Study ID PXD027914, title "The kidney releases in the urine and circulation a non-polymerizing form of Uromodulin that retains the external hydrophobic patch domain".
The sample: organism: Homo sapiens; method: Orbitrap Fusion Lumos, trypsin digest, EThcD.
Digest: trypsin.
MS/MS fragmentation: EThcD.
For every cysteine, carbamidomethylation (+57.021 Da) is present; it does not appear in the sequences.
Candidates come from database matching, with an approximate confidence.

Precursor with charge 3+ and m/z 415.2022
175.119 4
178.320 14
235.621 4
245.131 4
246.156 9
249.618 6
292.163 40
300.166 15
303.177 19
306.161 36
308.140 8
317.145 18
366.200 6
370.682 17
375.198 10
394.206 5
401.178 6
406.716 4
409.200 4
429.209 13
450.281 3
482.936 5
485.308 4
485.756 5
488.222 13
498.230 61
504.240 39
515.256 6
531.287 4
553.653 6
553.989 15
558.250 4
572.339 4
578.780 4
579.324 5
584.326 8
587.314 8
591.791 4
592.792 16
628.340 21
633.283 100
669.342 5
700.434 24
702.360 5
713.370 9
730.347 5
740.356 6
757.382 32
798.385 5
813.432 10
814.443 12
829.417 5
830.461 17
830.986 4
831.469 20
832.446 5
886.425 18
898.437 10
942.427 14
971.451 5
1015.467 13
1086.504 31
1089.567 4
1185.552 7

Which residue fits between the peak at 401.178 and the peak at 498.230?
The difference is 97.052, which corresponds to proline (P), residue mass 97.053.

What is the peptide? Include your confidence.
REDPIEEEAR 99%

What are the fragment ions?
y1: 175.119
y2: 246.156
b4++: 249.618
c2: 303.177
b5++: 306.161
y5-H2O++: 308.140
y5++: 317.145
b6++: 370.682
y3: 375.198
b3: 401.178
parent-H2O+++: 409.200
z4: 488.222
b4: 498.230
y4: 504.240
c4: 515.256
c5: 628.340
y5: 633.283
z6: 730.347
b6: 740.356
c6: 757.382
c7: 886.425
z8: 942.427
c8: 1015.467
c9: 1086.504